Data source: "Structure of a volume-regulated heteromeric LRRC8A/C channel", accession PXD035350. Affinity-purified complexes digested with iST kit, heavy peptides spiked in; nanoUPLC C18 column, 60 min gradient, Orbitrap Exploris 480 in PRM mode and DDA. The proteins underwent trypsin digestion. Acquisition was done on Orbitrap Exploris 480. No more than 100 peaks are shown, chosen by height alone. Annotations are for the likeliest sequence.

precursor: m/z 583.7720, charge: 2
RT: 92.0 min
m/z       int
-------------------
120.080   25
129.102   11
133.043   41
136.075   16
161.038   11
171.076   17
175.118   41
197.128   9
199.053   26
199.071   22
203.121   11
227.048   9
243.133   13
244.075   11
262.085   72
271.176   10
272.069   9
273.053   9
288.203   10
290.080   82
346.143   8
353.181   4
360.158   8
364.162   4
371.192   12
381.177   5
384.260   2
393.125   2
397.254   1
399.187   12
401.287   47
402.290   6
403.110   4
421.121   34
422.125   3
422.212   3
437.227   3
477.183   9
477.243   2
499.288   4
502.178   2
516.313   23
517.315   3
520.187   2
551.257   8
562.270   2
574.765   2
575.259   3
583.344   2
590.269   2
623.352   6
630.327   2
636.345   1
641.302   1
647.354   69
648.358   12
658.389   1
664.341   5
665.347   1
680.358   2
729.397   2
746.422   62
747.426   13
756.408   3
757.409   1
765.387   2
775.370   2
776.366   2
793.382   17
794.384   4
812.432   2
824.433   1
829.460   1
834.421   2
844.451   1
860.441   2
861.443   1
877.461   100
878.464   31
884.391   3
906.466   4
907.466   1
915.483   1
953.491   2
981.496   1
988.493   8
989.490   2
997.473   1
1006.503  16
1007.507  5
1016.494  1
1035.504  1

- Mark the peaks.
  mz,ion
133.043,a1
175.118,y1
262.085,a2
271.176,y2-17
272.069,b2-18
288.203,y2
290.080,b2
346.143,int(VMD)
360.158,int(EMV)
384.260,y3-17
393.125,a3
401.287,y3
402.290,y3 iso1
403.110,b3-18
421.121,b3
422.125,b3 iso1
477.183,int(MVMD)
499.288,y4-17
502.178,b4-18
516.313,y4
517.315,y4 iso1
520.187,b4
574.765,parent-18^2+
575.259,parent-17^2+
630.327,y5-17
647.354,y5
648.358,y5 iso1
729.397,y6-17
746.422,y6
747.426,y6 iso1
860.441,y7-17
861.443,y7-17 iso1
877.461,y7
878.464,y7 iso1
988.493,y8-18
989.490,y8-18 iso1
1006.503,y8
1007.507,y8 iso1

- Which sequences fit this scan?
  C[+57.0215]EMVMDILR (99%)

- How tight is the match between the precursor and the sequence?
  m/z calculated: 583.7720. Resulting error: +0.1 ppm.

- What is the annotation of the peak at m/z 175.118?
  The ion at m/z 175.118 is y1, corresponding to the last residue (R), charge 1+.

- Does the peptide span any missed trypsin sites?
  Count: 0.